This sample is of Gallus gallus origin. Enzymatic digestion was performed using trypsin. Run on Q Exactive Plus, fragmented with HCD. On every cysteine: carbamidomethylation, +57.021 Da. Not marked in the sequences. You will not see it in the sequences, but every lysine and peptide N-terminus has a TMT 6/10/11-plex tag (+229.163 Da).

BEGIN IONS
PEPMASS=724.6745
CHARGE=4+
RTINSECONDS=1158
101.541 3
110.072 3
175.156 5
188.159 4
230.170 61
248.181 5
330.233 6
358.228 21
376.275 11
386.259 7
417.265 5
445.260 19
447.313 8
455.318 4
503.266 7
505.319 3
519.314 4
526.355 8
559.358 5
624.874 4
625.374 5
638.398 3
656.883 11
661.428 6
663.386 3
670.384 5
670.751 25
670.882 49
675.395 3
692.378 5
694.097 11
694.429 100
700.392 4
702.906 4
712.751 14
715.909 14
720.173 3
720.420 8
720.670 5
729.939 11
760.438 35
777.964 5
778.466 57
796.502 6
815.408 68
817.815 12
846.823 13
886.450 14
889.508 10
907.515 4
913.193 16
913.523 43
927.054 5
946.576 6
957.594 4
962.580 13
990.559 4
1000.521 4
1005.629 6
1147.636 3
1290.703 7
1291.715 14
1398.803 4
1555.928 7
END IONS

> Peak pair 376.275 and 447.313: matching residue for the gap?
gap=71.038; residue=alanine (A); residue mass=71.037

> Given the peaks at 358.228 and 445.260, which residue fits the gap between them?
With a residue mass of 87.032, serine (S) matches the gap of 87.032.

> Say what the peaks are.
* 376.275 = y1 +K
* 447.313 = y2 +A
* 663.386 = y4 +SE
* 760.438 = y5 +P
* 559.358 = y6²⁺ +K
* 624.874 = y7²⁺ +M
* 729.939 = y9²⁺ +PI
* 1555.928 = y10 +P
* 778.466 = y10²⁺
* 519.314 = y10³⁺
* 638.398 = y11³⁺ +K
* 1005.629 = y12²⁺ +P
* 670.751 = y12³⁺
* 694.429 = y13³⁺ +A
* 817.815 = y17³⁺
* 846.823 = y18³⁺ +S
* 358.228 = b1 +Q
* 445.260 = b2 +S
* 815.408 = b6
* 886.450 = b7 +A
* 670.882 = b9²⁺ +PK
* 712.751 = b14³⁺
* 330.233 = a1
* 417.265 = a2
* 720.173 = parent-H2O⁴⁺
* 720.420 = parent-NH3⁴⁺
* 455.318 = int(PK)
* 526.355 = int(APK)
* 230.170 = cleaved tag
* 625.374 = y7²⁺ M+1
* 720.670 = parent-NH3⁴⁺ M+1

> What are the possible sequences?
QSPSADAPKPPIMKPSEAK
Confidence in the match: 99%
Also possible: none close

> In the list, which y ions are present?
y1, y2, y4, y5, y6, y7, y9, y10, y11, y12, y13, y17 and y18.

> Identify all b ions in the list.
b1, b2, b6, b7, b9 and b14.

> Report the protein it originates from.
Calpastatin (CAST, A0A8V0YDK0), residues 58 to 76 (not unique: other genes encoding it, 1).

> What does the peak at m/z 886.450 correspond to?
m/z 886.450, ion b7, the first 7 residues (QSPSADA), charge 1+.